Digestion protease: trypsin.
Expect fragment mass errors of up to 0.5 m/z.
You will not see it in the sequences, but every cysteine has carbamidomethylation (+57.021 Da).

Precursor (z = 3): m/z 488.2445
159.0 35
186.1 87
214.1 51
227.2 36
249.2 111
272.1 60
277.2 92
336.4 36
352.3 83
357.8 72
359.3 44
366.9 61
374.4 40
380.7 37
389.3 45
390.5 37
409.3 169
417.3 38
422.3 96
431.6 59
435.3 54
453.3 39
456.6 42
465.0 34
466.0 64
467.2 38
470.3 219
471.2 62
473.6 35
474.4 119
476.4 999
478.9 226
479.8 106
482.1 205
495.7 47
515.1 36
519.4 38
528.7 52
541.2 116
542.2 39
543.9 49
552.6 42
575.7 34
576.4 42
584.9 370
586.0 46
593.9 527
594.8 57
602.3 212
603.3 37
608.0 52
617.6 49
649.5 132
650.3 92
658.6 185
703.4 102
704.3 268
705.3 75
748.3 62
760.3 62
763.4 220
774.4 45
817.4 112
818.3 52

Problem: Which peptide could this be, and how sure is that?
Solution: {"FETHSSATQDVLK": "99%"}

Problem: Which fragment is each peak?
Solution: 359.3 is y_3; 474.4 is y_4; 703.4 is y_6; 352.3 is y_6^2+; 774.4 is y_7; 593.9 is y_11^2+; 658.6 is y_12^2+; 277.2 is b_2; 760.3 is b_7; 380.7 is b_7^2+; 584.9 is y_11-H2O^2+; 649.5 is y_12-H2O^2+; 249.2 is a_2; 422.3 is b_8-H2O^2+ or y_8-H2O^2+

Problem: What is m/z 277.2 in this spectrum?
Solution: The peak at m/z 277.2 comes from b_2, that is, the first 2 residues (FE), charge 1+.